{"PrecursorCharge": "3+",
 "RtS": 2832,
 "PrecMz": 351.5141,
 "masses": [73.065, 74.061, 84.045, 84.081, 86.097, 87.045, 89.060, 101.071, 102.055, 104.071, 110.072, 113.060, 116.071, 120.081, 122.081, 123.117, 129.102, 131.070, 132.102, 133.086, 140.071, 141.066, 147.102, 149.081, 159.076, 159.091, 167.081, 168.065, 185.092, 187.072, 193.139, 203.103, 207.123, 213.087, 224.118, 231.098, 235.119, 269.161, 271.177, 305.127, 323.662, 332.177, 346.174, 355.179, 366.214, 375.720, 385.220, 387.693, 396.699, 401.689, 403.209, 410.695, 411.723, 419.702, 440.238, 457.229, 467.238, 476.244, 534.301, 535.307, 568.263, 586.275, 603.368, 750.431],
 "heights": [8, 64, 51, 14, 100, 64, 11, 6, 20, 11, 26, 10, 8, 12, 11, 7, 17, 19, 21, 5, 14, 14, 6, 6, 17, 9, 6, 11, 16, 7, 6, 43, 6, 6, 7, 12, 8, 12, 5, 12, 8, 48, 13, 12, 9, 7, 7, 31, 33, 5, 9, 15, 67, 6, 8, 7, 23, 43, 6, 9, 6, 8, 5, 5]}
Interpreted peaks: {"132.10": "y1 +L", "269.16": "y2 +H", "366.21": "y3 +P", "411.72": "y6^2 +WRN", "476.24": "y7^2 +E", "231.10": "b2 +TE", "403.21": "y6-NH3^2", "467.24": "y7-H2O^2", "213.09": "b2-H2O", "74.06": "a1", "203.10": "a2", "207.12": "PH-CO internal", "235.12": "PH internal", "457.23": "WRN internal", "586.28": "EWRN internal", "84.05": "imm(E-H2O)", "86.10": "imm(L/I)", "102.06": "imm(E)", "110.07": "imm(H)", "159.09": "imm(W)"}
Interpretation: TEWRNPHL
Confidence in the match: 99%
Chemical formula: C47H69N15O13; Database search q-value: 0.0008

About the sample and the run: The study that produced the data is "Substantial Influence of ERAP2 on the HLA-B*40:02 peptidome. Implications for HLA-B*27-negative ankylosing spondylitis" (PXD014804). Source species: Homo sapiens. The sample: strain: HMy2.C1R transfected with HLA-B*40:02; material: B lymphoblastoid cells; extract: HLA class I-bound peptides (W6/32 immunoaffinity, acid elution). The experiment did not involve protease digestion of the sample. The instrument in this experiment was Q Exactive; ions were fragmented by HCD.